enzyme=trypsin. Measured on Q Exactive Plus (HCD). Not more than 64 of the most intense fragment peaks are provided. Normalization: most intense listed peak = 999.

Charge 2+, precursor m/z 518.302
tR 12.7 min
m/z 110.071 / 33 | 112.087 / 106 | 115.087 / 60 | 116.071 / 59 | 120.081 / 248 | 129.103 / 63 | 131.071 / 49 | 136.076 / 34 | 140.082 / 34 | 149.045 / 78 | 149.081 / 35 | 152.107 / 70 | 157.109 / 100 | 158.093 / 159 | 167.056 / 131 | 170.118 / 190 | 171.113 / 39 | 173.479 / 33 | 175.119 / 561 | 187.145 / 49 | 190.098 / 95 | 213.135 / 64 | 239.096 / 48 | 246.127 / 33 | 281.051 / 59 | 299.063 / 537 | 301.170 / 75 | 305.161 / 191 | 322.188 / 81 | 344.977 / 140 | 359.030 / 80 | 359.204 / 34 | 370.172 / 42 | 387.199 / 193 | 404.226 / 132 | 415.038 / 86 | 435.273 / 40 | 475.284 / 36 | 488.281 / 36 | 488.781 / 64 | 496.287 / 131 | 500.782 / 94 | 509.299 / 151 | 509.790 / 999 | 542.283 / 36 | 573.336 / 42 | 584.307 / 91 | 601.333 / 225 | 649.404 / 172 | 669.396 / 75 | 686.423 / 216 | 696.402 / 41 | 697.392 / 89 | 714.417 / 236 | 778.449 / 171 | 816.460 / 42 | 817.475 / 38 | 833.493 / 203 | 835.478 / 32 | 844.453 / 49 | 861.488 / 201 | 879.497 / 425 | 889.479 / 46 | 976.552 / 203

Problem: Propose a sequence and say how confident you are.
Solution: RTEK(hib)IFR
Assignment confidence: fairly high, 90%

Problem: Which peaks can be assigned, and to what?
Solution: 175.119: y1 | 322.188: y2 | 435.273: y3 | 649.404: y4 | 778.449: y5 | 879.497: y6 | 387.199: b3 | 601.333: b4 | 301.170: b4^2 | 714.417: b5 | 861.488: b6 | 157.109: y1-H2O | 158.093: y1-NH3 | 305.161: y2-NH3 | 370.172: b3-NH3 | 584.307: b4-NH3 | 696.402: b5-H2O | 697.392: b5-NH3 | 844.453: b6-NH3 | 359.204: a3 | 573.336: a4 | 686.423: a5 | 833.493: a6 | 509.299: precursor-H2O^2 | 509.790: precursor-NH3^2 | 112.087: R-NH3 immonium | 120.081: F immonium

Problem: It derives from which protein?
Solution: Neuron-specific calcium-binding protein hippocalcin (Hpca, P84075), residues 148 to 154 (other genes whose proteins hold it: 1).